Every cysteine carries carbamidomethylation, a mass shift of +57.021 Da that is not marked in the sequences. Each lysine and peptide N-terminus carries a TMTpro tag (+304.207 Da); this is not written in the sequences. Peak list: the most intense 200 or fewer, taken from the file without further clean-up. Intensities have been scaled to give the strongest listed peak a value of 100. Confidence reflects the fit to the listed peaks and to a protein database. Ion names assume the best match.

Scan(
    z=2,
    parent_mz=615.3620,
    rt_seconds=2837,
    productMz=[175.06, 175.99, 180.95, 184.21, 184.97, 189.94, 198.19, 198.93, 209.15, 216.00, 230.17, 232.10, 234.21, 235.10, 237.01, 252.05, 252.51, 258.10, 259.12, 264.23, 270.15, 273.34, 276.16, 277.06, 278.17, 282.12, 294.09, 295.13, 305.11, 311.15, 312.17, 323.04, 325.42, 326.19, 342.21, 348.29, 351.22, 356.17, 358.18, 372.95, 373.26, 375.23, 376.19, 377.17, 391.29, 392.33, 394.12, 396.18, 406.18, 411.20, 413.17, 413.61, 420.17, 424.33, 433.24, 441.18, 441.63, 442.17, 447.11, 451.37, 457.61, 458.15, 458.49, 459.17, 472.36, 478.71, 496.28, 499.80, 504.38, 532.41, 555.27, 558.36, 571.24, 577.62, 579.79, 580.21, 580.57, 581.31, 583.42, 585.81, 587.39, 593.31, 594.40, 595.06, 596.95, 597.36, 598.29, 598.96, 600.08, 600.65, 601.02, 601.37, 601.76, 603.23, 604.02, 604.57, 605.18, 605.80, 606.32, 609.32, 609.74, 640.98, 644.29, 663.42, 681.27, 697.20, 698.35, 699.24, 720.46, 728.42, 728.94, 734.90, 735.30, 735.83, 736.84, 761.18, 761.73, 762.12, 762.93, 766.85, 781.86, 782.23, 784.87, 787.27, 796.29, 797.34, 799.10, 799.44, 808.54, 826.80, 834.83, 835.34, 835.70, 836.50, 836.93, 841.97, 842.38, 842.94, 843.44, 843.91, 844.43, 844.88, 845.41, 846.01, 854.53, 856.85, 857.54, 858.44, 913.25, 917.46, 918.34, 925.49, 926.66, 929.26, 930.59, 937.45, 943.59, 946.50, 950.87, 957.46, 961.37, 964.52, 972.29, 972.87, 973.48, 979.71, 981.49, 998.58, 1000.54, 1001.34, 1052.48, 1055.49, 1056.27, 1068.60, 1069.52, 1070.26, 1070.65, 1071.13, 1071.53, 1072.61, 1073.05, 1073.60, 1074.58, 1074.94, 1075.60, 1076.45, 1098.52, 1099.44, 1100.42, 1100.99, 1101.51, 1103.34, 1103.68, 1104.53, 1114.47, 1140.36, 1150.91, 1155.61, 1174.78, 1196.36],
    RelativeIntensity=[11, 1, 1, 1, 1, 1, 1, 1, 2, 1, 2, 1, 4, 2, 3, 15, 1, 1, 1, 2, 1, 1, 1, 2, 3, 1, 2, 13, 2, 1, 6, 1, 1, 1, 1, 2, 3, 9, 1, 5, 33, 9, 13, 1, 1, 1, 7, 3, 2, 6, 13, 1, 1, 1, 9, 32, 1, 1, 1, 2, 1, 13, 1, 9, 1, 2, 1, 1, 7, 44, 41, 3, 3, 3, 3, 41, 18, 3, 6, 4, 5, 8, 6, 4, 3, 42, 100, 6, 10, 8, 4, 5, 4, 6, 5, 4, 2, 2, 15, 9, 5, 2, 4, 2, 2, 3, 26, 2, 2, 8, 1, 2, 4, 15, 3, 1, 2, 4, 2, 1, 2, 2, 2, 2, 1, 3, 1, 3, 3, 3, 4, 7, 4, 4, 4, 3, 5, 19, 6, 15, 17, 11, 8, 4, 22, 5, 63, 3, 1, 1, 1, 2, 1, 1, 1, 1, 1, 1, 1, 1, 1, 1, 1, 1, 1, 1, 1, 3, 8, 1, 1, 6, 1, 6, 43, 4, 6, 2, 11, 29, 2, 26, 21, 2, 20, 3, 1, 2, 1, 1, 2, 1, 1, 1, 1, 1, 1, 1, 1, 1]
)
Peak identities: 175.06 is y1, 348.29 is a1, 356.17 is y3-NH3, 373.26 is y3, 376.19 is b1, 377.17 is b1+i, 433.24 is b2, 504.38 is a3, 532.41 is b3, 583.42 is y5-H2O, 601.37 is y5, 606.32 is parent-H2O(2+), 698.35 is y6, 699.24 is y6+i, 728.42 is b5, 854.53 is y8, 857.54 is b6, 858.44 is b6+i
Sequences that fit: {"AGVPVEPTR": "99%"}
Explained intensity: 23% | Bonds covered: 7 of 8 | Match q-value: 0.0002 | Protein: NADH-quinone oxidoreductase subunit E (KY5_4711, A0A291QDF1) | Organism: Streptomyces formicae

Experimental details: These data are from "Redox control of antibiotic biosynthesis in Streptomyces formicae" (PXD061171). Taxon: Streptomyces formicae. Conditions of this sample: material: whole-cell biomass; medium: SFM agar; time: 5 days growth. enzyme=trypsin. Fragmentation: CID; instrument: Orbitrap Eclipse. Fragment tolerance: 0.5 m/z.